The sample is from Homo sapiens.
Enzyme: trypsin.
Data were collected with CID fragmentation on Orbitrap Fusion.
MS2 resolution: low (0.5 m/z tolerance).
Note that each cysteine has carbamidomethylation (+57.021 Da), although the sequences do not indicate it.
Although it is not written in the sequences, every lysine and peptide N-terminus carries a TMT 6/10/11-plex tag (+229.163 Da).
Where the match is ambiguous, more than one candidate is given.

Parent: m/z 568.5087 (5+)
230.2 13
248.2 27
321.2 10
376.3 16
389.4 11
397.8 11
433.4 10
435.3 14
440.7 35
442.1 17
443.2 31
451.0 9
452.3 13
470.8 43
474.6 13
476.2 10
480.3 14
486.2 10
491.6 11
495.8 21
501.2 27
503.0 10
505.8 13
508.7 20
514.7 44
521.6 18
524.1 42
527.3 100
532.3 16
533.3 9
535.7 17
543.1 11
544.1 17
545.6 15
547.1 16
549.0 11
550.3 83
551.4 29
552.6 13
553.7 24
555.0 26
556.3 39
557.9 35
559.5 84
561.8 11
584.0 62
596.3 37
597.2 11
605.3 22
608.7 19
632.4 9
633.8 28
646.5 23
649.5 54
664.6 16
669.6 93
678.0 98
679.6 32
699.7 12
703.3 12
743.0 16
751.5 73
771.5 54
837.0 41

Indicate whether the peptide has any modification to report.
No, none.

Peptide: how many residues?
The peptide has 21 residues.

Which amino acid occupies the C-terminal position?
K, lysine.

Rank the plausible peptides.
- LNHVGDWGTQFGMLIAHLQDK - 0.99

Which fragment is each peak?
376.3: y1 | 433.4: b6++ | 555.0: b8++ | 584.0: y8++ | 605.3: b9++ | 649.5: y9++ | 669.6: b10++ | 678.0: y10++ | 751.5: y11++ | 771.5: b12++ | 837.0: b13++

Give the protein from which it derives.
Arginine--tRNA ligase, cytoplasmic (RARS1, P54136), residues 235 to 255.